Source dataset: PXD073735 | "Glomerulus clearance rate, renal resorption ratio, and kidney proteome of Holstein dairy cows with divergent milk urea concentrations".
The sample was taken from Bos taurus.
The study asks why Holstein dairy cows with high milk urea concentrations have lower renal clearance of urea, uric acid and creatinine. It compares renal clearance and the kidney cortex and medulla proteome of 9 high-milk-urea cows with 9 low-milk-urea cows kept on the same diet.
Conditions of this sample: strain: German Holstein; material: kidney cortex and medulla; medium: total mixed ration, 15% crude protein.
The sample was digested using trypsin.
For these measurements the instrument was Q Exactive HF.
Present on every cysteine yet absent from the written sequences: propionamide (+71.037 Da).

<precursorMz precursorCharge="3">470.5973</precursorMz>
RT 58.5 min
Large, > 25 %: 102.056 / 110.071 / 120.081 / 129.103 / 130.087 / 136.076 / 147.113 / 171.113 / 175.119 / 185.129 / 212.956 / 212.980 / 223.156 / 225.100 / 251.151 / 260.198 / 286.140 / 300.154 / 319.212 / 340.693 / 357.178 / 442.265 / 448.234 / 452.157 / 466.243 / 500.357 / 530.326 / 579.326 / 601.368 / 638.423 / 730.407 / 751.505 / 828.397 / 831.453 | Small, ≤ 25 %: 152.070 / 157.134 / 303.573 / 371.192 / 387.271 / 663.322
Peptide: HLSQITEAAQALK (very high, 99%)
Mods: none
Chemical formula: C61H104N18O20
Matched intensity: 52%
Measured neutral mass: 1408.770 Da
Interpreted peaks:
102.06 E immonium
110.07 H immonium
129.10 y(1)-H2O+
130.09 y(1)-NH3+
147.11 y(1)+
157.13 int(AL-CO)
185.13 int(AL)
223.16 a(2)+
251.15 b(2)+
260.20 y(2)+
340.69 b(6)++
442.27 y(4)-NH3+
448.23 b(4)-H2O+
466.24 b(4)+
530.33 y(5)+
579.33 b(5)+
601.37 y(6)+
730.41 y(7)+
831.45 y(8)+